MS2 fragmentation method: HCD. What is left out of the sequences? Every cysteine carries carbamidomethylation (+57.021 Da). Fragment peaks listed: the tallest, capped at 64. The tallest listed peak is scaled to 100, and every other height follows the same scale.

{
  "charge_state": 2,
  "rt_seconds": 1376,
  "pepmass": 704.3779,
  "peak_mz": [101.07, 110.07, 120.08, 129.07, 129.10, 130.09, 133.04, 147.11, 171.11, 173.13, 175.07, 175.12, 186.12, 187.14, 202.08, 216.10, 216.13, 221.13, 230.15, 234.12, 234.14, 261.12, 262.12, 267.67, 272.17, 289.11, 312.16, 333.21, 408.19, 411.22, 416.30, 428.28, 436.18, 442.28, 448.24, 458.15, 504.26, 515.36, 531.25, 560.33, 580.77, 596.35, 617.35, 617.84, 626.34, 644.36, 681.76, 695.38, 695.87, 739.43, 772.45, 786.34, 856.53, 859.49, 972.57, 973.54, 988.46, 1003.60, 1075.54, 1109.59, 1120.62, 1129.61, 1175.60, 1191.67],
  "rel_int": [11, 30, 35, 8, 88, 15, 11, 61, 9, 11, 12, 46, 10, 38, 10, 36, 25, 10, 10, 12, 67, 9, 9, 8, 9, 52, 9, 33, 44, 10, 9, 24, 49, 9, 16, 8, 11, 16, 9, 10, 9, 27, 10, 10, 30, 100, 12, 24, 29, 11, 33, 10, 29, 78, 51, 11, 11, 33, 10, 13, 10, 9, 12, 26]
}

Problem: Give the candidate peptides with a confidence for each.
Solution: SSNFLSKPVDVSK
Match confidence: very high, 99%

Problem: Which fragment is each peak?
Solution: {"imm F": 120.08, "y1-18": 129.10, "y1-17": 130.09, "y1": 147.11, "b2": 175.07, "int(SN)": 202.08, "y2-18": 216.13, "int(NF-28)": 234.12, "y2": 234.14, "a3": 261.12, "int(NF)": 262.12, "b3": 289.11, "int(PVD)": 312.16, "y3": 333.21, "a4": 408.19, "int(PVDV)": 411.22, "b4": 436.18, "y4": 448.24, "b5-18": 531.25, "y10^2": 560.33, "y11^2": 617.35, "y6-18": 626.34, "y6": 644.36, "p-18^2": 695.38, "p-17^2": 695.87, "y7": 772.45, "y8": 859.49, "y9": 972.57, "b10": 1075.54}

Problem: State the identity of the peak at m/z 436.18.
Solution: m/z 436.18 is labelled b4, which refers to the first 4 residues (SSNF), charge 1+.

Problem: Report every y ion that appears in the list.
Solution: y1, y2, y3, y4, y6, y7, y8, y9, y10 and y11.

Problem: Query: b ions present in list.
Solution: b2, b3, b4 and b10.